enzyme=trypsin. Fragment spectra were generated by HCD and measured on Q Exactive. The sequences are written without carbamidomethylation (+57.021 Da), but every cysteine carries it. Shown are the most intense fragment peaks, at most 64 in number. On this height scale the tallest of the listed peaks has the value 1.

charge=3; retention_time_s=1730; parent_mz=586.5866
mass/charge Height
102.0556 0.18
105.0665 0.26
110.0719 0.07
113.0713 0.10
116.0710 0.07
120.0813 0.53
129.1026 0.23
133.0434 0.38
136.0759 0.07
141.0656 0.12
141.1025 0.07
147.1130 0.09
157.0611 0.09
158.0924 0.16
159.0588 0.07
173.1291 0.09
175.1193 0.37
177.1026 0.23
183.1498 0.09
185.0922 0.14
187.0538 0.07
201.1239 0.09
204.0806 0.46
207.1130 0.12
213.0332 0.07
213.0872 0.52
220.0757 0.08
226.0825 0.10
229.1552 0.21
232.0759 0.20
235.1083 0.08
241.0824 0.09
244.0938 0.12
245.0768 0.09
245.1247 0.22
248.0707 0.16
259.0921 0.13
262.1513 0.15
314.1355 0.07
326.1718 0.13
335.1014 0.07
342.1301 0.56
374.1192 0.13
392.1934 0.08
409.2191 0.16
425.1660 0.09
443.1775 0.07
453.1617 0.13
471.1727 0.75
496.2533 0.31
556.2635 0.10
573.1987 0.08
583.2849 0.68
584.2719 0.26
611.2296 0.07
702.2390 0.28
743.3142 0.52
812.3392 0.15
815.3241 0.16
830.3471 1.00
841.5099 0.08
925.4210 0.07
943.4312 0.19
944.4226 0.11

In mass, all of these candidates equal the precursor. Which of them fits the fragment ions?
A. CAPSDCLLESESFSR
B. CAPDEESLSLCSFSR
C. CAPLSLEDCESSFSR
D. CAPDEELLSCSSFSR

Final answer: D, CAPDEELLSCSSFSR. b and y ions matched: 5 for A, 7 for B, 6 for C and 12 for D.

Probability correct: 99%
Peak labels: 175.12 (y1) | 262.15 (y2) | 409.22 (y3) | 496.25 (y4) | 583.28 (y5) | 743.31 (y6) | 830.35 (y7) | 943.43 (y8) | 232.08 (b2) | 573.20 (b5) | 702.24 (b6) | 815.32 (b7) | 158.09 (y1-NH3) | 245.12 (y2-NH3) | 392.19 (y3-NH3) | 812.34 (y7-H2O) | 925.42 (y8-H2O) | 584.27 (y10-H2O++) | 133.04 (a1) | 204.08 (a2) | 173.13 (int(LS-CO)) | 185.09 (int(PD-CO)) | 201.12 (int(LS)) | 207.11 (int(SF-CO)) | 213.09 (int(PD)) | 220.08 (int(SC-CO)) | 235.11 (int(SF)) | 241.08 (int(EE-H2O)) | 245.08 (int(DE)) | 248.07 (int(SC)) | 259.09 (int(EE)) | 335.10 (int(SCS)) | 342.13 (int(PDE)) | 374.12 (int(DEE)) | 471.17 (int(PDEE)) | 102.06 (immonium E) | 120.08 (immonium F)